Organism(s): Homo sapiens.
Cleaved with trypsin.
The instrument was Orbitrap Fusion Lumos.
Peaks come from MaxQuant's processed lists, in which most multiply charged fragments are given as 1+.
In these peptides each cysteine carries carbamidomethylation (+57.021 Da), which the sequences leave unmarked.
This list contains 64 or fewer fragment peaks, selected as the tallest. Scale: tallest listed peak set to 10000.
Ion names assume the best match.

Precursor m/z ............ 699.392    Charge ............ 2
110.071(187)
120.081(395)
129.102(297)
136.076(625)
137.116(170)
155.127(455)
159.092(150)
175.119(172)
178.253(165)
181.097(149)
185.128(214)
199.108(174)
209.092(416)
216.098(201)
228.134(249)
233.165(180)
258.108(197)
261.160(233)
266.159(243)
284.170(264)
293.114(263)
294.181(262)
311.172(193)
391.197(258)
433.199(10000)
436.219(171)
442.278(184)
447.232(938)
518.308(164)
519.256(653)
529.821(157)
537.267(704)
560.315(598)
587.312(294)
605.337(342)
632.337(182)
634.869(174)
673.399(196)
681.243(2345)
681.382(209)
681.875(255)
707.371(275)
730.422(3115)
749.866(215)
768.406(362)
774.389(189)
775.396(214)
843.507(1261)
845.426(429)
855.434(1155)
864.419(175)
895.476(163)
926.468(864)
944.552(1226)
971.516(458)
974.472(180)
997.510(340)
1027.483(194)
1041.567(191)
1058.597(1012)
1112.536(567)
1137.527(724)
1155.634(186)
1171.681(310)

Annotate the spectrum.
[(155.13, "y1 +K[Label:13C(6)15N(2)]"), (284.17, "y2 +E"), (447.23, "y3 +Y"), (560.32, "y4 +I"), (673.40, "y5 +L"), (730.42, "y6 +G"), (843.51, "y7 +I"), (944.55, "y8 +T"), (1058.60, "y9 +N"), (1171.68, "y10 +L"), (634.87, "y11^2+ +P"), (137.12, "y1-H2O"), (266.16, "y2-H2O"), (1041.57, "y9-NH3"), (209.09, "b2-H2O"), (436.22, "b4-H2O"), (537.27, "b5-H2O"), (707.37, "b7-H2O"), (199.11, "a2"), (136.08, "immonium Y")]

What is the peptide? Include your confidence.
EPLNTIGLIYEK[Label:13C(6)15N(2)] (confidence 0.99)

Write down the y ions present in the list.
y1, y2, y3, y4, y5, y6, y7, y8, y9, y10 and y11.

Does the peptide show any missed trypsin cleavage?
None present.

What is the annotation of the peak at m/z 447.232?
Peak at m/z 447.232, assigned y3: the last 3 residues (YEK), charge 1+.

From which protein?
Serine/threonine-protein kinase TBK1 (TBK1, Q9UHD2), residues 385 to 396.